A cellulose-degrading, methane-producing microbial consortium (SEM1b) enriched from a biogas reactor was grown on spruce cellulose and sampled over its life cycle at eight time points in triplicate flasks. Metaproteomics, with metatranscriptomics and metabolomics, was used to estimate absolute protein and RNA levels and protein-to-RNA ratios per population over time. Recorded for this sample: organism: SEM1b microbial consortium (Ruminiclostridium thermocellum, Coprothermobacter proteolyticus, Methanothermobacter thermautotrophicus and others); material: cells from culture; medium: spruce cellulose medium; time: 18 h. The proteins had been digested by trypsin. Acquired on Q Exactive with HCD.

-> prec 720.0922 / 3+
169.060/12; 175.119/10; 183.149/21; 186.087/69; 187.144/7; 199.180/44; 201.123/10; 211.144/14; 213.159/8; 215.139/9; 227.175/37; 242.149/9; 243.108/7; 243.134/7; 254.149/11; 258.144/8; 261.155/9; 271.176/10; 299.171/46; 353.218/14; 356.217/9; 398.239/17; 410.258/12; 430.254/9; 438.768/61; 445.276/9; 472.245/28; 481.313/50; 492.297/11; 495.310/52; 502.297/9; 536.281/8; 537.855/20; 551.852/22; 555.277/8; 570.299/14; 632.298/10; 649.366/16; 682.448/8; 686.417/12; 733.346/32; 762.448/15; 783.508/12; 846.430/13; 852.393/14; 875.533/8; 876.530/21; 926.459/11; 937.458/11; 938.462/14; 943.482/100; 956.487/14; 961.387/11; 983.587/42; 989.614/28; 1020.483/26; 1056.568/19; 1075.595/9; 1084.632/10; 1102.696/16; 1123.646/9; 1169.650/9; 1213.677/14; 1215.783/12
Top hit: KVLLLDHGIILPLTNEQNK
Est. probability: 99%
PTMs: none | Error: +1.2 ppm | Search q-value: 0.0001 | Species: Acetivibrio thermocellus | Precursor neutral mass: 2157.255 Da | Stretches of unproven order: K1-D6, N15-Q17, N18-K19
Matched peaks: 187.144 (LT-CO internal), 199.180 (LL-CO internal), 211.144 (b2-NH3), 213.159 (VL internal), 215.139 (LT internal), 227.175 (LL internal), 243.108 (QN internal), 261.155 (y2), 410.258 (b7(2+)), 430.254 (b8-NH3(2+)), 438.768 (b8(2+)), 472.245 (y8(2+)), 495.310 (b9(2+)), 551.852 (b10(2+)), 555.277 (PLTNE internal), 632.298 (y5), 682.448 (b6), 733.346 (y6), 846.430 (y7), 876.530 (b8), 926.459 (y8-NH3), 943.482 (y8), 989.614 (b9), 1056.568 (y9), 1102.696 (b10), 1169.650 (y10), 1215.783 (b11)
Looks chimeric with: ANIVVATIQNNPAMEM[+15.9949]GIQK (3+, m/z 720.04): 186.087 (b2), 299.171 (b3), 398.239 (b4), 445.276 (y4), 852.393 (y7), 1020.483 (y9)